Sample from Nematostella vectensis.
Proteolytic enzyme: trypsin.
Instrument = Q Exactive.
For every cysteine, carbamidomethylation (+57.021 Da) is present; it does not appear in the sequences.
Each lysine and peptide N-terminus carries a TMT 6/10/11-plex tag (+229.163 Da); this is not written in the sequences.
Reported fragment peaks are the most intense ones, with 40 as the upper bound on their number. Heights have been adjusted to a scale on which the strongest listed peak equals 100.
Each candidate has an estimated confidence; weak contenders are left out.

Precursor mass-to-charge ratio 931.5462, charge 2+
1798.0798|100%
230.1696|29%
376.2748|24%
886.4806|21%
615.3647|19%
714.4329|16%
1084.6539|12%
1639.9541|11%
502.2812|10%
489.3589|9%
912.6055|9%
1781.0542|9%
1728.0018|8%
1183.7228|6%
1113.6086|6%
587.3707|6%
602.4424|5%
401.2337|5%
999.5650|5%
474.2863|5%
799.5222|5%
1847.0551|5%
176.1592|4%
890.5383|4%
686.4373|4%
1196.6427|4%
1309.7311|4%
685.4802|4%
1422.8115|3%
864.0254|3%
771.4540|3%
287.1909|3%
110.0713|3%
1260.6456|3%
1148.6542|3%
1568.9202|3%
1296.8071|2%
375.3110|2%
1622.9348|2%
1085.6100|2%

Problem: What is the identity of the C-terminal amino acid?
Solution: Lysine, written K.

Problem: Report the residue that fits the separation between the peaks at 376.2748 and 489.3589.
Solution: It works out to 113.0841, which fits leucine or isoleucine (L/I) (residue mass 113.0841).

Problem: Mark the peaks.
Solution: y(1) = 376.2748, y(2) = 489.3589, y(3) = 602.4424, y(8) = 1148.6542, b(1) = 287.1909, b(2) = 401.2337, b(3) = 502.2812, b(4) = 615.3647, b(5) = 714.4329, b(6) = 771.4540, b(7) = 886.4806, b(8) = 999.5650, b(9) = 1113.6086, b(10) = 1260.6456, y(4)-CH4SO = 685.4802, y(5)-CH4SO = 799.5222, y(6)-CH4SO = 912.6055, y(8)-CH4SO = 1084.6539, y(9)-CH4SO = 1183.7228, y(10)-CH4SO = 1296.8071, b(10)-CH4SO = 1196.6427, b(11)-CH4SO = 1309.7311, b(12)-CH4SO = 1422.8115, a(3) = 474.2863, a(4) = 587.3707, a(5) = 686.4373, a(9) = 1085.6100, intact tag = 230.1696

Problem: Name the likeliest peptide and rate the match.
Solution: GNTLVGDINM[Oxidation]LLK (secure, 99%)

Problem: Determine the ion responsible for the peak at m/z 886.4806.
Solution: You are looking at b(7) at m/z 886.4806, which corresponds to the first 7 residues (GNTLVGD), charge 1+.

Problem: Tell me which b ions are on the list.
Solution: b1, b2, b3, b4, b5, b6, b7, b8, b9 and b10.